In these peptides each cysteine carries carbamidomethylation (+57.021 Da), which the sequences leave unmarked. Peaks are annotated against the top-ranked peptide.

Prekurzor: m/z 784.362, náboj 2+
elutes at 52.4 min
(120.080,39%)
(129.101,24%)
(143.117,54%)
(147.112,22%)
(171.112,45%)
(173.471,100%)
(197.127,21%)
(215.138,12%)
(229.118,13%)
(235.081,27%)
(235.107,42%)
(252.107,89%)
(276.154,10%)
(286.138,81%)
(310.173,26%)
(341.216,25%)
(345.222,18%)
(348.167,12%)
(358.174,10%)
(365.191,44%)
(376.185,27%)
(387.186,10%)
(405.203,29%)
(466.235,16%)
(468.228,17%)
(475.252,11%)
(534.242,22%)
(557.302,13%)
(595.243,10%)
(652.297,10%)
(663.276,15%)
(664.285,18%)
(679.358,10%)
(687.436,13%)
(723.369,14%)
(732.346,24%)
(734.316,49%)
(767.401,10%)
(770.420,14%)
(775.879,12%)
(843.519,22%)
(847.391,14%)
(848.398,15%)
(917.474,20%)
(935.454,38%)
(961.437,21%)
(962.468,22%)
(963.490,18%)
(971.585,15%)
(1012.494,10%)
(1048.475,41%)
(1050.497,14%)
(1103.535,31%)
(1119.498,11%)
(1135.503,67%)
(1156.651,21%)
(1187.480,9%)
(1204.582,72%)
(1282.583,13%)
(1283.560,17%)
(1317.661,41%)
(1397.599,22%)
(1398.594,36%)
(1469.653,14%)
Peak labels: 120.08 -> imm. F; 129.10 -> y1-H2O; 143.12 -> a2; 147.11 -> y1; 171.11 -> b2; 276.15 -> y2; 286.14 -> b3; 387.19 -> y3-H2O; 534.24 -> y4; 663.28 -> y5; 734.32 -> y6; 847.39 -> y7; 848.40 -> y7 iso1; 961.44 -> y8; 1048.48 -> y9; 1135.50 -> y10; 1282.58 -> y11; 1397.60 -> y12; 1398.59 -> y12 iso1
Ranking: {"VADFSSNLAEEEEK": "99%"}
Chemical formula: C66H102N16O28
Monoisotopic mass: 1566.7049 Da
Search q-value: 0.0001
Measured neutral mass: 1566.709 Da
Residues the ladder does not order: V1-A2
Apparently also in the isolation window: NHLTGEFGGVPDVAR, charge 2, m/z 784.89; its peaks: 252.11 -> b2; 345.22 -> y3; 365.19 -> b3; 466.24 -> b4; 557.30 -> y5; 652.30 -> b6; 917.47 -> y9; 1103.54 -> y11; 1204.58 -> y12

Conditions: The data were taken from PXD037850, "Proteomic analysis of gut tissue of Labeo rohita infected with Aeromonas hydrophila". The sample is from Labeo rohita. The sample: material: intestine tissue; treatment: vehicle (PBS injection); time: 48 hours post infection. Digestion protease: trypsin. The instrument in this experiment was Orbitrap Fusion; ions were fragmented by HCD.